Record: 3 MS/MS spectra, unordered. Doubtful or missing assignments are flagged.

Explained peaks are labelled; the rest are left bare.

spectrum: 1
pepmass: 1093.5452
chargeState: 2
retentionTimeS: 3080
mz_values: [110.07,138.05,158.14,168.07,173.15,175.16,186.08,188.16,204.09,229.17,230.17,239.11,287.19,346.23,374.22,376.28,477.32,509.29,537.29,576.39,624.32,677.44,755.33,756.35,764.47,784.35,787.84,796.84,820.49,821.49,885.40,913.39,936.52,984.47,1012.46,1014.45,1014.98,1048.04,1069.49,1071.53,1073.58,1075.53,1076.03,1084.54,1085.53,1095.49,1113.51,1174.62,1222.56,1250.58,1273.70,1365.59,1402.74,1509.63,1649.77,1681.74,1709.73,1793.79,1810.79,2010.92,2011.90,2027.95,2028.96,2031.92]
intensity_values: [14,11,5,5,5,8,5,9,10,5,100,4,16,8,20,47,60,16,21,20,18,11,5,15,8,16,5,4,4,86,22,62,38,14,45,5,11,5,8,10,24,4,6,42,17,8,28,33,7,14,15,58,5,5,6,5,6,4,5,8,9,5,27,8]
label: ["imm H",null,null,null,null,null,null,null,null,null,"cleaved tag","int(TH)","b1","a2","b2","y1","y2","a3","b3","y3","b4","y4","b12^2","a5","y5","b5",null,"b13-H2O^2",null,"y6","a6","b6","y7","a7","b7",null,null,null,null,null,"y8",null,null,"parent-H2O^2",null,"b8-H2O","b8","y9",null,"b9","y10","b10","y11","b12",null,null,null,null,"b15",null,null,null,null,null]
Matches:
1. [TMT6plex]-GSYSC[Carbamidomethyl]EVTHDGSTVTK[TMT6plex] (75%)

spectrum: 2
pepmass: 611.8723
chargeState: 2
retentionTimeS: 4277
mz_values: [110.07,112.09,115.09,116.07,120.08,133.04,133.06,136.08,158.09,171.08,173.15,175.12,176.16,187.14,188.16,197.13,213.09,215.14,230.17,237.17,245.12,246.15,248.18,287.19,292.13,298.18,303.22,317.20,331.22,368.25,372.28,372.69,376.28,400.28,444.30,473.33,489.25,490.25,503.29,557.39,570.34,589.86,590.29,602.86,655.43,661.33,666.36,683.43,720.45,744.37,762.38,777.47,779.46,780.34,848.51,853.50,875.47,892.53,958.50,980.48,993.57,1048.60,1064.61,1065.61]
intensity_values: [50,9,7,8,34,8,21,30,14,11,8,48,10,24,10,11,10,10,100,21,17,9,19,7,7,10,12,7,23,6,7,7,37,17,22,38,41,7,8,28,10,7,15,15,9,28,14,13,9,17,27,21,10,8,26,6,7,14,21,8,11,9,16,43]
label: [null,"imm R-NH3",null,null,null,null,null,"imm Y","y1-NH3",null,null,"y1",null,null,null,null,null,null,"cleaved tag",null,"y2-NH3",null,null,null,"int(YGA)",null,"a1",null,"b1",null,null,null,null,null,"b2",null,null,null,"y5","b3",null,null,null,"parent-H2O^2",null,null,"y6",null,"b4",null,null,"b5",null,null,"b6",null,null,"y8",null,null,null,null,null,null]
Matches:
1. [TMT6plex]-TLIYGALSR (75%)

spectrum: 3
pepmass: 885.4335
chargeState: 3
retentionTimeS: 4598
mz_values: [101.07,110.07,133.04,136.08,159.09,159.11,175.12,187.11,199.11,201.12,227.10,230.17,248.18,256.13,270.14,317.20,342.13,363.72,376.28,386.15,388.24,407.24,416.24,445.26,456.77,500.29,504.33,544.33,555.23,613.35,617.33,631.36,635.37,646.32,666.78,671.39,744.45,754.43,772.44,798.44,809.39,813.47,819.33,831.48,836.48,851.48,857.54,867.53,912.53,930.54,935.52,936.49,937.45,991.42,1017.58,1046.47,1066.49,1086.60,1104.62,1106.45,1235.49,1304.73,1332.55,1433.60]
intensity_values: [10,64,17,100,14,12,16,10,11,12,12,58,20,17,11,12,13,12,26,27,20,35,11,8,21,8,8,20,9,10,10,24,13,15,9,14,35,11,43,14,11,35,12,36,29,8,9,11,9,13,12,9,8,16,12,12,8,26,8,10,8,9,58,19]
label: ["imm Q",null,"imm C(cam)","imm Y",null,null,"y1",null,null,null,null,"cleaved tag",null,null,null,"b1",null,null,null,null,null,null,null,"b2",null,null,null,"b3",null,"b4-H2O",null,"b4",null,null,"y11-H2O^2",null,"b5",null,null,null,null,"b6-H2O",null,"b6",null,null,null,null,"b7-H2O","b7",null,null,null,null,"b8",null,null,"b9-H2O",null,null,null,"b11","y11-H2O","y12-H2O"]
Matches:
1. [TMT6plex]-SQVSLSVSSVTTEDTATYYC[Carbamidomethyl]AR (75%)

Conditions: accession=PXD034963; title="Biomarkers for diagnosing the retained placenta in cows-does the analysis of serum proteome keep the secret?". Sampled organism(s): Bos taurus. Sample conditions: material: serum; time: 12-24 h after calving; mixed groups: retained placenta and physiologic puerperium samples plus pooled internal standard. The proteins underwent trypsin digestion. Spectra from Q Exactive.